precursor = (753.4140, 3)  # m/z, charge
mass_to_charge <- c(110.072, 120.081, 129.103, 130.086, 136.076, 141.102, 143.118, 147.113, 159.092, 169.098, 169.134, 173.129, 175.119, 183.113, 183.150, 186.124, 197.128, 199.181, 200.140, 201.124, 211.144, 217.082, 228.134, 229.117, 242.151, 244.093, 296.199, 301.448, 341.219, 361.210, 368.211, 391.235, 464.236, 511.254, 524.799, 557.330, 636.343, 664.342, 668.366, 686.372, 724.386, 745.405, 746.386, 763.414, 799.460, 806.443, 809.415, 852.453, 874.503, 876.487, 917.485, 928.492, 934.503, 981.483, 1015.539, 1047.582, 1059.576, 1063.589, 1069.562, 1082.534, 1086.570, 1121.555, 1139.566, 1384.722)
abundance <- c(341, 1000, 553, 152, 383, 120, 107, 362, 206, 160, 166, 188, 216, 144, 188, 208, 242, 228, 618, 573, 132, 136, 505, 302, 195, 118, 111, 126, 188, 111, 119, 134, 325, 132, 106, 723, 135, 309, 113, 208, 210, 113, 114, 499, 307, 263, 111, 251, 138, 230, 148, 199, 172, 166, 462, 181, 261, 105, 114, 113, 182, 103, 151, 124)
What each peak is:
120.08	Imm-F
557.33	y5
201.12	a2
129.10	y1-H2O
228.13	internal GGL
1015.54	y9
147.11	y1
799.46	y7
229.12	b2
1059.58	b10
686.37	y6
928.49	y8
242.15	internal IAG
1086.57	y10
130.09	y1-NH3
874.50	b7
1384.72	y14
1069.56	y10-NH3
668.37	y6-H2O
361.21	y3
296.20	internal PVV
Peptide call: VESFIK(cam)IAGGLASELEPVVDK
Match probability: 60%
Other possibilities: (cam)-VESFIKIAGGLASELEPVVDK - 5%
These differ only in where the modification sits.
Neutral mass: 2257.220 Da

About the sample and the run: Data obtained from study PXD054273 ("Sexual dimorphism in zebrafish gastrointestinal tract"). The sample under study is from Danio rerio. Sample conditions: material: gastrointestinal tract. Protease used: trypsin. Data were collected with HCD fragmentation on Q Exactive HF.